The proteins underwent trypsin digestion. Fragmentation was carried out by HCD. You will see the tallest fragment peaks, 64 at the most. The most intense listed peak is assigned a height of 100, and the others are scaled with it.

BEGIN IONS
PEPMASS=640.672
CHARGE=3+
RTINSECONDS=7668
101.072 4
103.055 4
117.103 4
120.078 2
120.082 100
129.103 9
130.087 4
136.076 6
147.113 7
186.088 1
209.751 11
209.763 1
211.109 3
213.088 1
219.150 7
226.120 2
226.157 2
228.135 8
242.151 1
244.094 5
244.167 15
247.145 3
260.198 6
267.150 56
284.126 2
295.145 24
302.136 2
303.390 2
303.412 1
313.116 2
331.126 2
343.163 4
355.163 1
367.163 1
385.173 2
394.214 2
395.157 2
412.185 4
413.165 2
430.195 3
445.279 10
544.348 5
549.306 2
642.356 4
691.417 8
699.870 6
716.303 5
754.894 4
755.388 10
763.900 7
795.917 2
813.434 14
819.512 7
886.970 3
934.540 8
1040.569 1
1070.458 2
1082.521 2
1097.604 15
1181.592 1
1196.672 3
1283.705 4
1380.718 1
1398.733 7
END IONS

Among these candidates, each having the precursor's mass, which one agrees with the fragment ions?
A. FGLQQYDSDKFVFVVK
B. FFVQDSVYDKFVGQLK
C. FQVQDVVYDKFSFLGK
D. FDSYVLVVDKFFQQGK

The answer is B.

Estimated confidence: very strong
Identified fragments: [(101.072, "immonium Q"), (120.082, "immonium F"), (129.103, "y1-H2O"), (130.087, "y1-NH3"), (136.076, "immonium Y"), (147.113, "y1"), (186.088, "int GQ"), (219.150, "int FV-CO"), (228.135, "int VQ"), (242.151, "int QL"), (244.094, "int QD"), (247.145, "int FV"), (260.198, "y2"), (267.150, "a2"), (284.126, "int DSV-H2O"), (295.145, "b2"), (302.136, "int DSV"), (313.116, "int QDS-H2O"), (331.126, "int QDS"), (343.163, "int VQD"), (394.214, "b3"), (430.195, "int VQDS"), (445.279, "y4"), (544.348, "y5"), (549.306, "y9²⁺"), (642.356, "y11²⁺"), (691.417, "y6"), (699.870, "y12²⁺"), (754.894, "y13-H2O²⁺"), (755.388, "y13-NH3²⁺"), (763.900, "y13²⁺"), (813.434, "y14²⁺"), (819.512, "y7"), (886.970, "y15²⁺"), (934.540, "y8"), (1097.604, "y9"), (1196.672, "y10"), (1283.705, "y11"), (1380.718, "y12-H2O"), (1398.733, "y12")]